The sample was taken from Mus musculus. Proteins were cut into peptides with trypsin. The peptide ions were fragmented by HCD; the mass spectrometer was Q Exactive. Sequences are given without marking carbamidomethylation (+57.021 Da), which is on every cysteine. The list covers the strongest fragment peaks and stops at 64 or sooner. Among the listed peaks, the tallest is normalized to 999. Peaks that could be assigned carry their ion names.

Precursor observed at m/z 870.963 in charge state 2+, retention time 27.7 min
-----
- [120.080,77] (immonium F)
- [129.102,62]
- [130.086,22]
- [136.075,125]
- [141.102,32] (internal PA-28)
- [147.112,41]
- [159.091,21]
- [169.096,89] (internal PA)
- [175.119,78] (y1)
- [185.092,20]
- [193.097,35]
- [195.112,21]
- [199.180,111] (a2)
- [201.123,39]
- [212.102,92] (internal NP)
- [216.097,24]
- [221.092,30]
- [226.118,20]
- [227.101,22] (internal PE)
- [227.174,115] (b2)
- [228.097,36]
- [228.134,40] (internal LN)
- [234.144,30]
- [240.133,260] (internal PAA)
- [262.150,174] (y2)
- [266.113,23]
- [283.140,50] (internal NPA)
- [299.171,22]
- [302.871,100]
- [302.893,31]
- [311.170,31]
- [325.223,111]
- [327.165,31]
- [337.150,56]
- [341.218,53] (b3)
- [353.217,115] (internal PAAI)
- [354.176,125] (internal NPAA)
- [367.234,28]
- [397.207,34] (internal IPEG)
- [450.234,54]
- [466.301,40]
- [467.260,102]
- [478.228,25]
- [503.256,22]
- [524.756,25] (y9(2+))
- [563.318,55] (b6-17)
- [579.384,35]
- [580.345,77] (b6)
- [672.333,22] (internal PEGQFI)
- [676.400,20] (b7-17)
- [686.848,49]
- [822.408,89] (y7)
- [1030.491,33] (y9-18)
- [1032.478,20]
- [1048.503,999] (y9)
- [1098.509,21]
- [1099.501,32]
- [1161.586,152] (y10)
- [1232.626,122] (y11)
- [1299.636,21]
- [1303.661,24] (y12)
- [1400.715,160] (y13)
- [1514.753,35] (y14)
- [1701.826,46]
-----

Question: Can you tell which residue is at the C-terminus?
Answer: Residue: arginine (R).

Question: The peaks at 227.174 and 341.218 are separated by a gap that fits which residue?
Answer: A residue mass of 114.043, that of asparagine (N), matches the observed gap of 114.044.

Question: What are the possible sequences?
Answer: ILNPAAIPEGQFIDSR - 99%

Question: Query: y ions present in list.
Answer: y1, y2, y7, y9, y10, y11, y12, y13 and y14.